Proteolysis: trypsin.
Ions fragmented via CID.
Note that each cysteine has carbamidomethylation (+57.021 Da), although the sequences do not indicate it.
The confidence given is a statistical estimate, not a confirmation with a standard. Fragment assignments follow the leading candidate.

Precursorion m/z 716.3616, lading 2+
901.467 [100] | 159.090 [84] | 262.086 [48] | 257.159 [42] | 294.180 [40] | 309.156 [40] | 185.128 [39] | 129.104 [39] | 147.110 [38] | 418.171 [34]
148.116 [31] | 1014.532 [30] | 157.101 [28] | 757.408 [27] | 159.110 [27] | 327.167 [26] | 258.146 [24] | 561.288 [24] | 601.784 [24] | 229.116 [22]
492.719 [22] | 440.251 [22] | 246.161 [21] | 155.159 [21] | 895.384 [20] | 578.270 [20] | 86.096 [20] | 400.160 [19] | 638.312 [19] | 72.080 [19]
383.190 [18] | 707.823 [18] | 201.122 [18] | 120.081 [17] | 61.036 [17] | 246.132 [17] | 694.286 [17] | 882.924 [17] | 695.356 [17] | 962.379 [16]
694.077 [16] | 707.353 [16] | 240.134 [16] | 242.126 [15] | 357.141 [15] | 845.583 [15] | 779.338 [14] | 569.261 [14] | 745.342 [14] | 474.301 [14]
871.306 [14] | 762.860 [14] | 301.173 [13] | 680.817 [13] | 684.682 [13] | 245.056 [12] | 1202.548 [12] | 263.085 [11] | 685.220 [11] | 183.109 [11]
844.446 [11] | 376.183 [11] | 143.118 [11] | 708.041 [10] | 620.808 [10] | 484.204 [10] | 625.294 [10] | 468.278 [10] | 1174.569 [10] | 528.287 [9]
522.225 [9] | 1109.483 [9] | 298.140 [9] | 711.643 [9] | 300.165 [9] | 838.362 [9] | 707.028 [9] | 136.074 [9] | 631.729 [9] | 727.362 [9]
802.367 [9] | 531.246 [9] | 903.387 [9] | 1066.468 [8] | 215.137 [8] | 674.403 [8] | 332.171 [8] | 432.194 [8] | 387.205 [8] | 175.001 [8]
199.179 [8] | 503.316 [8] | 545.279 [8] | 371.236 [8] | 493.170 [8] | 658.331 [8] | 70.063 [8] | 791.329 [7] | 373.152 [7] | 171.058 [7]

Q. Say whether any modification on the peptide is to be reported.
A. Yes - carbamylation on the N-terminus.

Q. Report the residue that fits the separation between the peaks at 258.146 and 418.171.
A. The interval measures 160.025 and matches cysteine (C) with carbamidomethylation, residue mass 160.031.

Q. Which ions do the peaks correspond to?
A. 70.063 -> imm(P), 72.080 -> imm(V), 86.096 -> imm(L/I), 129.104 -> a1, 147.110 -> y1, 240.134 -> b2-H2O, 258.146 -> b2, 383.190 -> int(PVAD), 400.160 -> b3-H2O, 418.171 -> b3, 561.288 -> y5, 638.312 -> y12^2+, 707.353 -> prec-H2O^2+, 757.408 -> y7, 844.446 -> y8, 901.467 -> y9, 1014.532 -> y10, 1174.569 -> y11

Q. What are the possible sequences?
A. (carb)-LTCIGSPVADEVK
Match probability: 85%
Not ruled out: none in contention

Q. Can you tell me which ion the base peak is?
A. At m/z 901.467: y9, corresponding to the last 9 residues (GSPVADEVK), charge 1+.

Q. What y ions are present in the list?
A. y1, y5, y7, y8, y9, y10, y11 and y12.

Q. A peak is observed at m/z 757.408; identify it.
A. The peak at m/z 757.408 is assigned to y7, which represents the last 7 residues (PVADEVK), charge 1+.